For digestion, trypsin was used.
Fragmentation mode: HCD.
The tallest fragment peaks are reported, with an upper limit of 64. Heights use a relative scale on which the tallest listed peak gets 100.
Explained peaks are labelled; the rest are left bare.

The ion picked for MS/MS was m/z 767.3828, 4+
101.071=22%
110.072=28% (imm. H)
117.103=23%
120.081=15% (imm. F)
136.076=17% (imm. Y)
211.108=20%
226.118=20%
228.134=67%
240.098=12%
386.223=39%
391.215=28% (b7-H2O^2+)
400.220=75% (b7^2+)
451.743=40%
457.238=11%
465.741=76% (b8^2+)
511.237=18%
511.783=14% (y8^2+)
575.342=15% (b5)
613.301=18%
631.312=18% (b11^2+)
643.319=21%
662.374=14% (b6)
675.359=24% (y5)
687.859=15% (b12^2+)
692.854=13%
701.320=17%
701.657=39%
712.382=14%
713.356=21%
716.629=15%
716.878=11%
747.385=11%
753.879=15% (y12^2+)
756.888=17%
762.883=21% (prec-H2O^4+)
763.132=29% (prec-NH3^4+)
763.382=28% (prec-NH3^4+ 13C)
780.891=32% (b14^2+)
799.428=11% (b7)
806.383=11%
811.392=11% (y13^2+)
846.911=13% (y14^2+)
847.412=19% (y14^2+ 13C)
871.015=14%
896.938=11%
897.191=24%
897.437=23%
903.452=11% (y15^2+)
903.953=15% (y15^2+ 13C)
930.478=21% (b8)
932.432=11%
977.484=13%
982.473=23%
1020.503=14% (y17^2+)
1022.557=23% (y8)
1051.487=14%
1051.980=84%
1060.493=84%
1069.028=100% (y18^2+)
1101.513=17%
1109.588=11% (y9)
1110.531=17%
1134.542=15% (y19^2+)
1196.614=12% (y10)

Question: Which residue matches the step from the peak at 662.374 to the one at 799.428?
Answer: The interval measures 137.054 and matches histidine (H), residue mass 137.059.

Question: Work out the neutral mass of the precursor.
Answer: (m/z − 1.00728) × 4 = 3065.502 Da.

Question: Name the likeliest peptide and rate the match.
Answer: RALPHSHMPSFLADFYSSPHLHSLYR - 99%

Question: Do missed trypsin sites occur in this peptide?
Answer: 1 altogether: after R1.

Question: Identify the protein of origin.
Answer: AT-rich interactive domain-containing protein 5B (ARID5B, Q14865), residues 817 to 842.

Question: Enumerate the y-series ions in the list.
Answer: y5, y8, y9, y10, y12, y13, y14, y15, y17, y18 and y19.

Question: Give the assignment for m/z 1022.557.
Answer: You are looking at y8 at m/z 1022.557, which corresponds to the last 8 residues (PHLHSLYR), charge 1+.